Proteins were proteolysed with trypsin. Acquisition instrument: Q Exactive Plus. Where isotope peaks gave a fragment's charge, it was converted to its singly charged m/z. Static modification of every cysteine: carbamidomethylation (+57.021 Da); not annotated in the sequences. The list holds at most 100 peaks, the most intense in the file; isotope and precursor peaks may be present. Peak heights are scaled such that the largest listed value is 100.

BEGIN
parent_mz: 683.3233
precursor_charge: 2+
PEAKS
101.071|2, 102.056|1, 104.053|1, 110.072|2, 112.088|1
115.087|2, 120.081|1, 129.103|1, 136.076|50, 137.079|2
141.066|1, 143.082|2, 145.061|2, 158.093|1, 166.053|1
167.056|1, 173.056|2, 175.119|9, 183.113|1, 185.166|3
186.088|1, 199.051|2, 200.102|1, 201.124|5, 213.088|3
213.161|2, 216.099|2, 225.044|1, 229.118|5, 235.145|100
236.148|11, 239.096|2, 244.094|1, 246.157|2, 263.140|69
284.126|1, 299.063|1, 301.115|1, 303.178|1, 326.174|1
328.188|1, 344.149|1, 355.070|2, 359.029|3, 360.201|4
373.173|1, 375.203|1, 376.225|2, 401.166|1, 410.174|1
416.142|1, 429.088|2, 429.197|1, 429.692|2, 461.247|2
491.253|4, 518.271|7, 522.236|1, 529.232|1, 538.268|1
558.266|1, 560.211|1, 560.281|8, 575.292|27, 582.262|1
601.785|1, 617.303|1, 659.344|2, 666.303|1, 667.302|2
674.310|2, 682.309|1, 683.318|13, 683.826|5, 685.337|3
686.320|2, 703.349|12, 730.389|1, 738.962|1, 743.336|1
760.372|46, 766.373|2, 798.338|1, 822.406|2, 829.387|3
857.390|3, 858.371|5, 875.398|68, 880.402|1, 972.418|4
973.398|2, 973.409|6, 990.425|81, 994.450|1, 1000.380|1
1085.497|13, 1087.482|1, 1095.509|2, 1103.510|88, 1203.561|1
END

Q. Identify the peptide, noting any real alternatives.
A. YVLDN(+0.98)GQGGTGQR (prob. 0.99)

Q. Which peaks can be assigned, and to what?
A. 101.071 is imm(Q), 112.088 is imm(R-NH3), 136.076 is imm(Y), 137.079 is imm(Y) 13C, 145.061 is internal N(+0.98)G-CO, 158.093 is y(1)-NH3, 173.056 is internal N(+0.98)G, 175.119 is y(1), 185.166 is internal VL-CO, 186.088 is internal GQ, 201.124 is internal LD-CO, 213.161 is internal VL, 216.099 is internal GGT, 229.118 is internal LD, 235.145 is a(2), 236.148 is a(2) 13C, 263.140 is b(2), 301.115 is internal N(+0.98)GQ, 303.178 is y(2), 328.188 is internal VLD, 360.201 is y(3), 376.225 is b(3), 401.166 is internal LDN(+0.98)G, 416.142 is internal DN(+0.98)GQ, 429.197 is y(9)-H2O^2, 429.692 is y(9)-NH3^2, 461.247 is y(4), 491.253 is b(4), 518.271 is y(5), 558.266 is y(6)-NH3, 575.292 is y(6), 685.337 is y(7)-H2O, 686.320 is y(7)-NH3, 703.349 is y(7), 760.372 is y(8), 857.390 is y(9)-H2O, 858.371 is y(9)-NH3, 875.398 is y(9), 972.418 is y(10)-H2O, 973.398 is y(10)-NH3, 990.425 is y(10), 1085.497 is y(11)-H2O, 1103.510 is y(11)

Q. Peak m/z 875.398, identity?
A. m/z 875.398, ion y(9), the last 9 residues (NGQGGTGQR), charge 1+.